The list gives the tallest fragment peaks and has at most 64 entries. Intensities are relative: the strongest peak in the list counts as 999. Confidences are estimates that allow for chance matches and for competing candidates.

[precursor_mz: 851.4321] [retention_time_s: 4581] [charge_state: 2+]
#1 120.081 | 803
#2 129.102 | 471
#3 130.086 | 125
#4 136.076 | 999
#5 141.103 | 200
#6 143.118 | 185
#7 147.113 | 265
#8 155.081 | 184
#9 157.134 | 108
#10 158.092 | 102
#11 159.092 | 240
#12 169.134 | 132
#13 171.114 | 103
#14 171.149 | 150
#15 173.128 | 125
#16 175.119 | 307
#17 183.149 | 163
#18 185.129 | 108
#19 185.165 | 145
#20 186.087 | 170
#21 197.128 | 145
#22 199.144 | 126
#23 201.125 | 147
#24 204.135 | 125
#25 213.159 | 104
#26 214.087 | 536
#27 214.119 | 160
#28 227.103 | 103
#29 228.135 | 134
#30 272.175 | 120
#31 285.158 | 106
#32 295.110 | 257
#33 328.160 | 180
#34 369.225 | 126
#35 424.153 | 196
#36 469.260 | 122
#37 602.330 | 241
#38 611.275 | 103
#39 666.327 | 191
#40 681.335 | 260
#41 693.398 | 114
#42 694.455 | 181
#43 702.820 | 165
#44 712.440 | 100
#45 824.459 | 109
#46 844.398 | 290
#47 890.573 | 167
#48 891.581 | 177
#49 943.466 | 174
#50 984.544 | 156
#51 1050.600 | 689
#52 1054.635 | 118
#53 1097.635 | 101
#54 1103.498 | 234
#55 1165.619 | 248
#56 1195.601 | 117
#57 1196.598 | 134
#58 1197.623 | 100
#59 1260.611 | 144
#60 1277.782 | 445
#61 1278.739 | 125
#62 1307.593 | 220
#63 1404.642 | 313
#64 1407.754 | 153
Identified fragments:
m/z 175.119: y(1)
m/z 693.398: y(5)
m/z 1050.600: y(8)
m/z 1165.619: y(9)
m/z 1407.754: y(11)
m/z 295.110: b(2)
m/z 424.153: b(3)
m/z 158.092: y(1)-NH3
m/z 844.398: b(7)-H2O
m/z 120.081: immonium F
m/z 136.076: immonium Y
Top hit: FM(ox)EIDPLFLEYLR 99%
PTMs: oxidation on M2
Monoisotopic mass: 1700.8484 Da
Explained intensity: 31%
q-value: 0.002
Precursor neutral mass: 1700.850 Da
Order not fixed by the main ion series: F1-M2, P6-F8, L9-L12

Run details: Sample details: organism: Metallosphaera javensis and Candidatus Micrarchaeota ARM-1; material: whole cells; treatment: co-culture with symbiont ARM-1. Protein digestion was performed with trypsin. Note that the data were acquired on Orbitrap Exploris 480 with HCD fragmentation.